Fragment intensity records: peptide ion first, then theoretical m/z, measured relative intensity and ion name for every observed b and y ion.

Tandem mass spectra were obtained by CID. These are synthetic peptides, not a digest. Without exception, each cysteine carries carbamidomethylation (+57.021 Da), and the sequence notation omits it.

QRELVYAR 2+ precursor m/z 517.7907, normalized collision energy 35
175.119 44 y1
246.156 11 y2
264.150 1 b4(2+)
285.167 18 b2
311.190 1 y5(2+)
395.216 3 b6(2+)
409.219 66 y3
414.210 20 b3
453.761 30 y7(2+)
527.294 12 b4
621.372 55 y5
626.362 48 b5
750.414 100 y6
789.425 36 b6
860.462 71 b7
906.516 2 y7

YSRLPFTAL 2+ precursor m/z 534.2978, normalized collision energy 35
203.139 7 y2
251.103 1 b2
260.648 1 b4(2+)
304.187 3 y3
309.174 1 b5(2+)
382.708 1 b6(2+)
407.204 2 b3
409.250 1 y7(2+)
433.232 8 b7(2+)
451.255 4 y4
452.766 1 y8(2+)
468.751 100 b8(2+)
520.288 11 b4
548.308 7 y5
617.341 1 b5
661.392 2 y6
764.409 11 b6
817.493 2 y7
865.457 19 b7
904.525 1 y8
936.494 9 b8

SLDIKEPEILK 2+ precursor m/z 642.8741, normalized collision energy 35
201.123 16 b2
260.197 10 y2
300.192 1 y5(2+)
316.150 71 b3
373.281 12 y3
428.761 31 y7(2+)
429.234 31 b4
456.737 1 b8(2+)
485.303 58 y8(2+)
502.324 1 y4
513.279 2 b9(2+)
542.816 76 y9(2+)
557.329 5 b5
569.821 1 b10(2+)
599.358 81 y10(2+)
599.376 81 y5
686.372 31 b6
728.419 73 y6
783.425 1 b7
856.514 100 y7
912.467 17 b8
969.598 30 y8
1025.551 26 b9
1084.625 25 y9
1138.635 23 b10
1197.709 1 y10

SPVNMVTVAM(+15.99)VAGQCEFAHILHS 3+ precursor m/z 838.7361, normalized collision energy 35
235.142 1 y4(2+)
243.109 1 y2
284.160 7 b3
339.190 1 y6(2+)
356.193 3 y3
398.203 5 b4
412.724 1 y7(2+)
469.277 4 y4
477.246 1 y8(2+)
529.244 14 b5
557.261 3 y9(2+)
606.336 7 y5
628.312 15 b6
649.801 12 y11(2+)
677.373 8 y6
685.320 10 y12(2+)
729.360 5 b7
734.854 8 y13(2+)
808.371 18 y14(2+)
824.441 8 y7
828.428 6 b8
843.890 5 y15(2+)
893.424 25 y16(2+)
899.466 4 b9
943.948 100 y17(2+)
953.484 5 y8
993.482 87 y18(2+)
1023.466 3 b19(2+)
1046.501 5 b10
1059.002 37 y19(2+)
1080.008 4 b20(2+)
1113.515 9 y9
1116.024 73 y20(2+)
1136.550 8 b21(2+)
1145.569 2 b11
1165.558 22 y21(2+)
1214.084 1 y22(2+)
1216.606 3 b12
1241.573 2 y10
1273.628 1 b13
1298.595 12 y11
1369.632 5 y12
1401.687 1 b14
1468.700 1 y13
1561.717 1 b15
1615.736 1 y14
1690.760 1 b16
1785.841 1 y16
1886.889 1 y17

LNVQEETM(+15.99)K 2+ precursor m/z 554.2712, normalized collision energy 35
228.134 60 b2
294.148 6 y2
327.144 23 y5(2+)
327.203 23 b3
391.173 2 y6(2+)
395.196 23 y3
440.708 22 y7(2+)
455.261 14 b4
497.729 9 y8(2+)
524.238 29 y4
584.304 8 b5
653.281 58 y5
713.346 9 b6
781.340 78 y6
814.394 3 b7
880.408 100 y7
961.430 5 b8
994.451 8 y8

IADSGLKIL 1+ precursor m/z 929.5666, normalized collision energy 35
300.155 1 b3
373.281 6 y3
387.187 1 b4
444.209 7 b5
486.365 2 y4
543.386 1 y5
557.293 19 b6
630.419 11 y6
685.388 22 b7
745.445 6 y7
798.472 100 b8
816.483 2 y8

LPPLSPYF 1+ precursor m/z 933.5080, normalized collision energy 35
308.197 15 b3
329.150 6 y2
421.281 10 b4
426.202 30 y3
508.313 100 b5
513.234 25 y4
605.366 7 b6
626.318 2 y5
723.371 51 y6
768.429 46 b7
820.424 90 y7

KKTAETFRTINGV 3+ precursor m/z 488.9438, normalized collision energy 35
175.108 12 y2
215.145 2 b4(2+)
257.197 3 b2
279.666 2 b5(2+)
289.151 8 y3
330.190 6 b6(2+)
330.195 6 y6(2+)
358.245 1 b3
402.235 1 y4
403.724 13 b7(2+)
403.730 13 y7(2+)
429.282 5 b4
454.253 6 y8(2+)
481.775 12 b8(2+)
503.282 4 y5
532.298 9 b9(2+)
554.293 1 y10(2+)
558.325 10 b5
588.840 60 b10(2+)
645.862 91 b11(2+)
668.865 7 y12(2+)
674.373 100 b12(2+)
806.441 4 b7
806.452 4 y7
907.500 1 y8
1036.542 1 y9
1063.589 1 b9

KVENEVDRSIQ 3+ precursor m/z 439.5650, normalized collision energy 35
147.076 17 y1
179.110 1 b3(2+)
228.171 1 b2
236.132 1 b4(2+)
252.150 1 y4(2+)
260.160 2 y2
300.653 8 b5(2+)
309.664 3 y5(2+)
347.193 1 y3
350.187 39 b6(2+)
357.213 2 b3
359.198 15 y6(2+)
407.701 2 b7(2+)
471.256 2 b4
480.741 1 y8(2+)
485.751 6 b8(2+)
503.294 3 y4
529.267 6 b9(2+)
545.262 1 y9(2+)
585.809 100 b10(2+)
594.796 10 y10(2+)
600.299 60 b5
618.321 82 y5
699.367 2 b6
717.389 5 y6
814.394 1 b7

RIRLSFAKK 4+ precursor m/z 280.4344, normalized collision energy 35
116.086 1 y3(3+)
138.108 1 y2(2+)
147.113 21 y1
165.109 1 y4(3+)
173.626 10 y3(2+)
194.120 2 y5(3+)
209.475 23 b5(3+)
213.650 14 b3(2+)
231.815 1 y6(3+)
247.160 3 y4(2+)
270.192 16 b2
275.208 8 y2
282.177 1 b7(3+)
290.676 3 y5(2+)
313.708 100 b5(2+)
321.543 4 y8(3+)
324.875 6 b8(3+)
346.245 20 y3
347.218 8 y6(2+)
387.243 69 b6(2+)
422.761 33 b7(2+)
425.269 1 y7(2+)
426.294 1 b3
486.809 1 b8(2+)
493.313 1 y4
539.378 1 b4
580.345 1 y5
626.410 1 b5
773.478 1 b6

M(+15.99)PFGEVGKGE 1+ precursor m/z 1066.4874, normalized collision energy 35
333.177 2 y3
390.198 5 y4
392.164 3 b3
449.185 1 b4
489.267 14 y5
578.228 18 b5
618.309 14 y6
675.331 100 y7
677.296 45 b6
734.318 13 b7
822.399 92 y8
862.413 74 b8
919.434 62 b9
919.452 62 y9

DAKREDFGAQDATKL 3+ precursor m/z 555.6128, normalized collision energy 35
181.126 1 y3(2+)
187.071 5 b2
236.137 1 b4(2+)
260.197 20 y2
300.659 20 b5(2+)
315.166 4 b3
338.187 5 y6(2+)
358.172 50 b6(2+)
361.245 11 y3
373.706 3 y7(2+)
402.217 2 y8(2+)
431.706 9 b7(2+)
432.282 42 y4
460.217 11 b8(2+)
471.267 5 b4
475.751 11 y9(2+)
495.736 21 b9(2+)
533.264 6 y10(2+)
547.309 40 y5
559.765 9 b10(2+)
597.786 1 y11(2+)
600.310 14 b5
617.278 100 b11(2+)
652.797 33 b12(2+)
675.367 34 y6
703.321 59 b13(2+)
715.337 24 b6
739.884 30 y13(2+)
746.404 13 y7
767.368 83 b14(2+)
775.402 4 y14(2+)
803.426 25 y8
862.405 9 b7
919.427 7 b8
950.494 25 y9
990.464 10 b9
1065.521 1 y10
1118.522 3 b10
1194.564 1 y11
1233.549 2 b11
1304.587 1 b12
1405.634 1 b13